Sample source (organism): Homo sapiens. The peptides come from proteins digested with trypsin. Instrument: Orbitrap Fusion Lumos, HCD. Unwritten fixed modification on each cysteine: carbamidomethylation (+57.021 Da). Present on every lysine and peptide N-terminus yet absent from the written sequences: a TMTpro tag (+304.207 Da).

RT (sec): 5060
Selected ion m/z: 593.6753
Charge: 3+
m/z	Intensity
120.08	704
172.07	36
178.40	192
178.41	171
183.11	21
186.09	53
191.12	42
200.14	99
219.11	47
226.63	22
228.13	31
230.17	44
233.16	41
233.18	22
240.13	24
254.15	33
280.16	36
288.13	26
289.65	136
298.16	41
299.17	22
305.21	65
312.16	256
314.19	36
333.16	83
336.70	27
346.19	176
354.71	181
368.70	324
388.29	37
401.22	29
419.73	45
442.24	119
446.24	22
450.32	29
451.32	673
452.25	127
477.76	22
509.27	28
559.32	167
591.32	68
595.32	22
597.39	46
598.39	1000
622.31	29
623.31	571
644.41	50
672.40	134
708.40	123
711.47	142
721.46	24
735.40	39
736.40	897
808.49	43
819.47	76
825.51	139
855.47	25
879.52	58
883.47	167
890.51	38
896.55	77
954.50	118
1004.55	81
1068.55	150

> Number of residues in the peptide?
Peptide length = 10 residues.

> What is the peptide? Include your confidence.
- M(+15.99)GNIFANLFK (0.99)

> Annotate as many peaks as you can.
imm. F: 120.08
internal-GN: 172.07
internal-AN: 186.09
internal-FA-CO: 191.12
internal-NI-CO: 200.14
internal-FA: 219.11
internal-NI: 228.13
internal-ANL: 299.17
tag ion: 305.21
internal-FAN: 333.16
internal-NIFA: 446.24
y1: 451.32
b1: 452.25
b2: 509.27
b3-CH4SO: 559.32
a3: 595.32
y2: 598.39
b3: 623.31
b4-CH4SO: 672.40
a4: 708.40
y3: 711.47
b4: 736.40
y4-NH3: 808.49
b5-CH4SO: 819.47
y4: 825.51
a5: 855.47
y5-NH3: 879.52
b5: 883.47
b6-CH4SO: 890.51
y5: 896.55
b6: 954.50
b7-CH4SO: 1004.55
b7: 1068.55

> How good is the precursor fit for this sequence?
With a calculated m/z of 593.6755, the error comes to -0.3 ppm.